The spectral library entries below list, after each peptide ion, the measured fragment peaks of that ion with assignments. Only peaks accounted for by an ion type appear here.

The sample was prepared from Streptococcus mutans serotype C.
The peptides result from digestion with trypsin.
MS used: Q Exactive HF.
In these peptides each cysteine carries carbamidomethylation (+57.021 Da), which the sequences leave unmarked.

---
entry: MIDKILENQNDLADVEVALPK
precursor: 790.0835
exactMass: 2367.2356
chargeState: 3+
moz: [201.12, 217.14, 226.15, 229.12, 244.13, 244.17, 245.13, 300.15, 357.25, 360.16, 415.18, 428.29, 443.21, 472.18, 488.25, 527.36, 583.32, 601.34, 656.40, 714.42, 755.48, 843.47, 870.49, 940.47, 941.53, 1085.56, 1169.63, 1314.63]
y: [23, 100, 10, 19, 17, 96, 36, 10, 17, 9, 10, 20, 10, 9, 10, 11, 18, 41, 34, 33, 13, 38, 64, 9, 90, 8, 9, 23]
label: ["int(ID-CO)", "a2", "y2-H2O", "int(ID)", "int(DK)", "y2", "b2", "int(DLA)", "y3", "b3", "int(DLAD)", "y4", "int(DVEV)", "int(NQND)", "b4", "y5", "b5-H2O", "b5", "y6", "b6", "y7", "b7", "y8", "b8-NH3", "y9", "b9", "y11", "b11"]
Confidence: 99%

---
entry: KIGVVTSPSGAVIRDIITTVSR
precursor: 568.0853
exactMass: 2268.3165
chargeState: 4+
moz: [175.12, 361.22, 398.28, 497.34, 563.31, 580.38, 587.35, 636.89, 667.41, 672.41, 676.40, 685.43, 700.91, 744.43, 792.95]
y: [54, 10, 15, 13, 36, 11, 10, 15, 16, 10, 10, 13, 61, 100, 65]
label: ["y1", "y3", "b4", "b5", "y5", "b6-H2O", "y10(2+)", "y11(2+)", "b7-H2O", "y12(2+)", "y6", "b7", "y13(2+)", "y14(2+)", "y15(2+)"]
Confidence: 99%

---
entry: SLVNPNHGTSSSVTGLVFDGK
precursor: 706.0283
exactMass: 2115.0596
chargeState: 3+
moz: [173.13, 185.16, 201.12, 204.13, 213.16, 214.12, 272.16, 300.19, 319.16, 448.22, 466.23, 565.30, 678.38, 735.40, 836.45, 851.91, 935.51, 1163.53, 1181.54, 1354.67]
y: [100, 16, 73, 32, 27, 8, 9, 5, 19, 6, 50, 22, 6, 42, 49, 7, 7, 24, 7, 5]
label: ["a2", "int(LV-CO)", "b2", "y2", "int(LV)", "int(VN)", "int(TGL)", "b3", "y3", "y4-H2O", "y4", "y5", "y6", "y7", "y8", "y17(2+)", "y9", "b12-H2O", "b12", "y14"]
Confidence: 99%

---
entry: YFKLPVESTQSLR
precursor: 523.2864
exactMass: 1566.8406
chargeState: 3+
moz: [120.08, 136.08, 158.09, 169.13, 173.13, 175.12, 197.13, 201.12, 271.18, 276.17, 283.14, 288.20, 311.14, 325.19, 326.17, 358.21, 375.23, 389.25, 439.24, 485.28, 486.27, 503.29, 508.77, 534.31, 552.32, 604.34, 649.37, 673.36, 674.35, 691.37, 748.44, 802.40, 820.41, 919.49, 998.53, 1016.53, 1129.63]
y: [32, 100, 4, 21, 7, 28, 12, 5, 4, 12, 33, 6, 10, 9, 14, 4, 35, 10, 7, 4, 12, 41, 5, 13, 30, 32, 10, 5, 5, 70, 6, 18, 52, 8, 6, 29, 5]
label: ["F immonium", "Y immonium", "y1-NH3", "int(PV-CO)", "int(SL-CO)", "y1", "int(PV)", "int(SL)", "y2-NH3", "int(FK)", "a2", "y2", "b2", "b5(2+)", "int(PVE)", "y3-NH3", "y3", "int(FKL)", "b3", "y4-H2O", "y4-NH3", "y4", "y9(2+)", "b4-H2O", "b4", "y5", "b5", "y6-H2O", "y6-NH3", "y6", "b6", "y7-H2O", "y7", "y8", "y9-H2O", "y9", "y10"]
Confidence: 99%